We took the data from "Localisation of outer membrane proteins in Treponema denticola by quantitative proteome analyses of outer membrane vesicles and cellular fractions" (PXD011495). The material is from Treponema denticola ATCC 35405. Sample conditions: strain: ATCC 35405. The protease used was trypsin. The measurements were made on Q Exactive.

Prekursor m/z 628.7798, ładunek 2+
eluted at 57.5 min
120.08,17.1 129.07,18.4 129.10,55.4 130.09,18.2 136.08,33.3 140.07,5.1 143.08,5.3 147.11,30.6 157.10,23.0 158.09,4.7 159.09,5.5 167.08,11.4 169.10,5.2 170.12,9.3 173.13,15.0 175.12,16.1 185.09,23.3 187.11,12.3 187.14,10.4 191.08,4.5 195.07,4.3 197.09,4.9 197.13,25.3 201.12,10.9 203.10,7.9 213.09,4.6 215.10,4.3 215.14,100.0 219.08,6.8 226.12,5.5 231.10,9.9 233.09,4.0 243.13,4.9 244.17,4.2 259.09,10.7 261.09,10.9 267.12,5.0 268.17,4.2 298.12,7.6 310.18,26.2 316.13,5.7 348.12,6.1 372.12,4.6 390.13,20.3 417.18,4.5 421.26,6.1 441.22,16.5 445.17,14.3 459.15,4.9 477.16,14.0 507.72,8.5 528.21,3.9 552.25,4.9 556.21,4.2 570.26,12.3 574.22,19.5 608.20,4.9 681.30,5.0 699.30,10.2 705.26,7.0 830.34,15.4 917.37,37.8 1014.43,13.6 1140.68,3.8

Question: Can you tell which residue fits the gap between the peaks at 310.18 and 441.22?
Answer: The separation is 131.04, consistent with methionine (M) at residue mass 131.04.

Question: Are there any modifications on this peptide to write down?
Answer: The answer is no.

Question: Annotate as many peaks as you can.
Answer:
129.10  y1-H2O
130.09  y1-NH3
136.08  immonium Y
147.11  y1
157.10  internal-PS-CO
167.08  internal-PS-H2O
185.09  internal-PS
191.08  internal-SM-CO
215.14  a2
219.08  internal-SM
231.10  internal-EE-CO
233.09  internal-ME-CO
243.13  b2
259.09  internal-EE
261.09  internal-ME
298.12  internal-PSM-H2O
310.18  y2
316.13  internal-PSM
348.12  internal-SME
372.12  internal-MEE-H2O
390.13  internal-MEE
441.22  y3
445.17  internal-PSME
477.16  internal-SMEE
507.72  y8²⁺
552.25  y4-H2O
570.26  y4
574.22  internal-PSMEE
681.30  y5-H2O
699.30  y5
705.26  internal-PSMEEM
830.34  y6
917.37  y7
1014.43  y8

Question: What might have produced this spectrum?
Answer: EIPSMEEMYK (confident)

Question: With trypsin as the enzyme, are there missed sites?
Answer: Zero.